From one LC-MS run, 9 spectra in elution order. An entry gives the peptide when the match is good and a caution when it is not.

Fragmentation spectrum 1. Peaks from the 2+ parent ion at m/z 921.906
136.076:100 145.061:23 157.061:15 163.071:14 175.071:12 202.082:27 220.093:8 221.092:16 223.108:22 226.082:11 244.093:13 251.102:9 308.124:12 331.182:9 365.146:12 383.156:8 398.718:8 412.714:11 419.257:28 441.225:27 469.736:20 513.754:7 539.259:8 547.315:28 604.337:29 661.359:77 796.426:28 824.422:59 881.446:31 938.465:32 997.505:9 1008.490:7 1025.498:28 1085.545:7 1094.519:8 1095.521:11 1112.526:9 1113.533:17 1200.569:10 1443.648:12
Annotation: 136.076 -> imm Y; 145.061 -> y2-H2O; 157.061 -> int SS-H2O; 163.071 -> y2; 175.071 -> int SS; 202.082 -> y3-H2O; 220.093 -> y3; 221.092 -> int GY; 223.108 -> int SY-CO; 251.102 -> int SY; 308.124 -> int SYG; 365.146 -> y4-H2O; 383.156 -> y4; 419.257 -> b1; 547.315 -> b2; 604.337 -> b3; 661.359 -> b4; 796.426 -> a5; 824.422 -> b5; 881.446 -> b6; 938.465 -> b7; 997.505 -> a8; 1025.498 -> b8; 1094.519 -> b9-H2O; 1112.526 -> b9
Putative IDs: {"[TMTpro]-NQGGYGGSSSSSSYGSG": 0.99}
Bonds covered: 12 of 16 | Peptide ends: one end was not made by the enzyme

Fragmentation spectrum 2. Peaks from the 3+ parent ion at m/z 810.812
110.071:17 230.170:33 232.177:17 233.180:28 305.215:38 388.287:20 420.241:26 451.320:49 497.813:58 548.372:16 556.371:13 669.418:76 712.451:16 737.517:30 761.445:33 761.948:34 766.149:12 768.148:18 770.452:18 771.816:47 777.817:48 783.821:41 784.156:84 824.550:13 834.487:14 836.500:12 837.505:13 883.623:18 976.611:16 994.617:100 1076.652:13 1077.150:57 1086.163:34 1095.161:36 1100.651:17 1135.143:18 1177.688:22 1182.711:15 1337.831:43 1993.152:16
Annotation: 305.215 -> tag ion; 451.320 -> y1; 497.813 -> b4-H3PO4++; 556.371 -> y4++; 669.418 -> y6++; 737.517 -> b1; 777.817 -> precursor-H3PO4+++; 824.550 -> b2; 883.623 -> y2; 994.617 -> b4-H3PO4; 1337.831 -> y6
Putative IDs: {"[TMTpro]-K[TMTpro]SST[Phospho]PEEVK[TMTpro]K[TMTpro] as its M+1 isotope": 0.95}
Bonds covered: 6 of 9

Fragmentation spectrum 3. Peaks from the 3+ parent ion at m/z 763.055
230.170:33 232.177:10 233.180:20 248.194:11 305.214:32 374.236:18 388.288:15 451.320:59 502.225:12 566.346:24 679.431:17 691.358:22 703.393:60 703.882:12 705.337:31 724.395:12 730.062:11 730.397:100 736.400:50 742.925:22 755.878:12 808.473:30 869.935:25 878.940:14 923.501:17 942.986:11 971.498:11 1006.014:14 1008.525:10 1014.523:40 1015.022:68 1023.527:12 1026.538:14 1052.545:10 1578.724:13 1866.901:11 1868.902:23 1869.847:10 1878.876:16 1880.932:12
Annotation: 305.214 -> tag ion; 451.320 -> y1; 566.346 -> y2; 679.431 -> y3; 691.358 -> b7-H3PO4++; 705.337 -> b4-H3PO4; 730.397 -> precursor-H3PO4+++; 742.925 -> y7++; 755.878 -> b8-H3PO4++; 808.473 -> y4; 869.935 -> b10-H3PO4++; 923.501 -> y5; 1052.545 -> y6
Putative IDs: {"[TMTpro]-S[Phospho]ESDK[TMTpro]EDELDK[TMTpro]": 0.85, "[TMTpro]-SES[Phospho]DK[TMTpro]EDELDK[TMTpro]": 0.15}
Localization is not certain.
Bonds covered: 7 of 10 | Peptide ends: one end was not made by the enzyme

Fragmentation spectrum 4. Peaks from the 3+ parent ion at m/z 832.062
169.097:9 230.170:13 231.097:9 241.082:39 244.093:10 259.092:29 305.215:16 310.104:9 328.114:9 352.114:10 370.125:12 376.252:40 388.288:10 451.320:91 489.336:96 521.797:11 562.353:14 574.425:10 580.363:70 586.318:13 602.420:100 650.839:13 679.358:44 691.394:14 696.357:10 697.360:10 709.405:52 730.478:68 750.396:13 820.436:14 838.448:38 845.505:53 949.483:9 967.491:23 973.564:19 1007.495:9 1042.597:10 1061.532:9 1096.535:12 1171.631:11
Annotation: 231.097 -> int EE-CO; 241.082 -> int EE-H2O; 244.093 -> int QD; 259.092 -> int EE; 305.215 -> tag ion; 376.252 -> b1; 451.320 -> y1; 489.336 -> b2; 562.353 -> y2-H2O; 574.425 -> a3; 580.363 -> y2; 602.420 -> b3; 691.394 -> y3-H2O; 709.405 -> y3; 730.478 -> b4; 820.436 -> y4-H2O; 838.448 -> y4; 845.505 -> b5; 949.483 -> y5-H2O; 967.491 -> y5; 973.564 -> b6; 1096.535 -> y6; 1171.631 -> b8-H3PO4
Putative IDs: {"[TMTpro]-ALIQDQS[Phospho]EEEEEEEK[TMTpro]": 0.99}
Bonds covered: 12 of 14 | Peptide ends: one end was not made by the enzyme

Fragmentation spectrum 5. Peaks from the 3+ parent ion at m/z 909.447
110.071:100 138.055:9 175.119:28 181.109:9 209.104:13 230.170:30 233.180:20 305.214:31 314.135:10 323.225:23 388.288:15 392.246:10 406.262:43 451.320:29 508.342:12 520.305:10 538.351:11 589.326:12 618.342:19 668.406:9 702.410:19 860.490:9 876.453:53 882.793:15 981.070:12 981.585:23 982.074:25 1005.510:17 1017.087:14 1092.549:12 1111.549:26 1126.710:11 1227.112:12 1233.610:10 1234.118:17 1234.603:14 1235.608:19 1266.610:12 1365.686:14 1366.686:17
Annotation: 175.119 -> y1; 305.214 -> tag ion; 406.262 -> b1; 618.342 -> b3; 876.453 -> precursor-H3PO4+++; 1005.510 -> y15-H3PO4++; 1111.549 -> y17-H3PO4++; 1227.112 -> b17-H3PO4++
Putative IDs: {"[TMTpro]-TPDS[Phospho]FEESQGEEIGK[TMTpro]VER as its M+1 isotope": 0.40, "[TMTpro]-TPDSFEES[Phospho]QGEEIGK[TMTpro]VER as its M+1 isotope": 0.15}
Localization is not certain.

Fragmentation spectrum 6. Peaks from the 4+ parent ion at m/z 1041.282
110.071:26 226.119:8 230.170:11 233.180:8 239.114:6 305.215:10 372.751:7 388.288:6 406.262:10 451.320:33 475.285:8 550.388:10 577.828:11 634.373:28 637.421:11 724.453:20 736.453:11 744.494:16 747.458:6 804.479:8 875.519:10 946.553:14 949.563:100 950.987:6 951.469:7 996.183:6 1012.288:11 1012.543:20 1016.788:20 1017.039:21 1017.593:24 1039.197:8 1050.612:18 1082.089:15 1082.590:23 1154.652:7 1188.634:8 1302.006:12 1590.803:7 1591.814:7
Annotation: 110.071 -> imm H; 226.119 -> int PQ; 239.114 -> int TH; 305.215 -> tag ion; 406.262 -> b1; 451.320 -> y1; 475.285 -> y6++; 550.388 -> y2; 577.828 -> b9++; 634.373 -> b3; 637.421 -> y3; 724.453 -> y4; 747.458 -> b4; 804.479 -> b5; 875.519 -> b6; 946.553 -> b7; 949.563 -> y6; 950.987 -> y15++; 1017.593 -> b8; 1050.612 -> y7; 1082.089 -> b16-H3PO4++; 1082.590 -> b16-H3PO4++ isotope; 1154.652 -> b9; 1590.803 -> b13; 1591.814 -> b13 isotope
Putative IDs: {"[TMTpro]-TIDLGAAAHYTGDK[TMTpro]AS[Phospho]PDQNASTHTPQSSVK[TMTpro] as its M+1 isotope": 0.90}
Bonds covered: 16 of 30

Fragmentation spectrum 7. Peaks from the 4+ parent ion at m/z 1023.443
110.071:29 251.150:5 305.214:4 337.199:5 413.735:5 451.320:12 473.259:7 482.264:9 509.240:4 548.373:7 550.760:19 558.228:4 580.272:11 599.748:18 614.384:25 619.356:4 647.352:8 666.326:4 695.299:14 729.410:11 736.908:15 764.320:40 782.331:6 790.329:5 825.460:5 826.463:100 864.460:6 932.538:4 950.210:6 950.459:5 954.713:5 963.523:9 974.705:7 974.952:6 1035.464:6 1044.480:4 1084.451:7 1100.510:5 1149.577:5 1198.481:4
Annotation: 110.071 -> imm H; 251.150 -> int LH; 305.214 -> tag ion; 413.735 -> y4++; 451.320 -> y1; 473.259 -> y5-H2O++; 482.264 -> y5++; 509.240 -> b6-H3PO4++; 558.228 -> b6++; 580.272 -> b2; 599.748 -> b7-H3PO4++; 614.384 -> y2; 647.352 -> int PGLELH; 695.299 -> b3; 729.410 -> y3; 736.908 -> y10++; 764.320 -> b4-H3PO4; 826.463 -> y4; 864.460 -> y12-H3PO4++; 963.523 -> y5; 1084.451 -> b17-H3PO4++; 1149.577 -> y18-H3PO4++; 1198.481 -> b7-H3PO4
Putative IDs: {"[TMTpro]-C[Carbamidomethyl]DDS[Phospho]PRT[Phospho]PSNTPSAEADWS[Phospho]PGLELHPDYK[TMTpro]": 0.80}

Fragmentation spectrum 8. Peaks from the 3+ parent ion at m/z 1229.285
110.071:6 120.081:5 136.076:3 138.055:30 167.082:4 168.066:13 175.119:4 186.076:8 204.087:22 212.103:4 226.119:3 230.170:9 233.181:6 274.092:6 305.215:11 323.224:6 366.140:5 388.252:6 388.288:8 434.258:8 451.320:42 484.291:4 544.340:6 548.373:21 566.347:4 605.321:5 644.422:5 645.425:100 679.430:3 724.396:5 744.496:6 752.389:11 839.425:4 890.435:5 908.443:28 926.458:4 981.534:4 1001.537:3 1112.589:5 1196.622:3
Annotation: 120.081 -> imm F; 136.076 -> imm Y; 226.119 -> int PQ; 305.215 -> tag ion; 434.258 -> b1; 451.320 -> y1; 548.373 -> y2; 605.321 -> b3; 645.425 -> y3; 724.396 -> a4; 744.496 -> y4; 752.389 -> b4; 839.425 -> b5; 908.443 -> b6-H3PO4
Putative IDs: {"[TMTpro]-ENGFSS[Phospho]PPQIK[TMTpro]DEPEDDGYFVPPK[TMTpro] as its M+1 isotope": 0.45, "[TMTpro]-ENGFSSPPQIK[TMTpro]DEPEDDGY[Phospho]FVPPK[TMTpro] as its M+1 isotope": 0.45}
Localization is not certain.

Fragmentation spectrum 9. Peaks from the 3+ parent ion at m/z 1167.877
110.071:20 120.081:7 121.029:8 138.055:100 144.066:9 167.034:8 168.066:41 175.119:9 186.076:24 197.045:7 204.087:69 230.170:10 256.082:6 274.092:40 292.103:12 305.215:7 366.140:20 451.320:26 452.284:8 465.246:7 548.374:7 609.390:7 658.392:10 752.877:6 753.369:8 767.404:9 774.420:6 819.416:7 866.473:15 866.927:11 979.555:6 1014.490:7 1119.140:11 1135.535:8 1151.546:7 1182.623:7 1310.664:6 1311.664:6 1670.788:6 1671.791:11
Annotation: 110.071 -> imm H; 120.081 -> imm F; 175.119 -> y1; 305.215 -> tag ion; 452.284 -> b1; 658.392 -> y5; 752.877 -> b10++; 767.404 -> b3; 866.473 -> b4; 866.927 -> b12++; 979.555 -> b5; 1014.490 -> y9-H3PO4; 1151.546 -> y10-H3PO4; 1310.664 -> b8; 1311.664 -> b8 isotope; 1670.788 -> y15-H3PO4; 1671.791 -> y15-H3PO4 isotope
Putative IDs: {"[TMTpro]-FWEVISDEHGIDPTGTYHGDS[Phospho]DLQLER as its M+1 isotope": 0.90}
Bonds covered: 9 of 26

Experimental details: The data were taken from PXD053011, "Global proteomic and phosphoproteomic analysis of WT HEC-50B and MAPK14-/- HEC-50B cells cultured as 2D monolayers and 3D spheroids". The sample was obtained from Homo sapiens. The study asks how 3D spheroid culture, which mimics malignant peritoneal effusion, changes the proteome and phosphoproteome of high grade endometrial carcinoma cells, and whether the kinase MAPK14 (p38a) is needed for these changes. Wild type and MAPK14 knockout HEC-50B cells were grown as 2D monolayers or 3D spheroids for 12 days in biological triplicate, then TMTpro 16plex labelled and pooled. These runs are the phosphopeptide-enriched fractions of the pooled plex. Sample details: strain: HEC-50B; material: cells; time: 12 days culture; extract: phosphopeptides (Fe-NTA enrichment); mixed conditions: wild type and MAPK14 knockout, 2D monolayer and 3D spheroid; fraction: 4. enzyme=trypsin. Peptides were fragmented with HCD and the spectra were recorded on Orbitrap Exploris 480.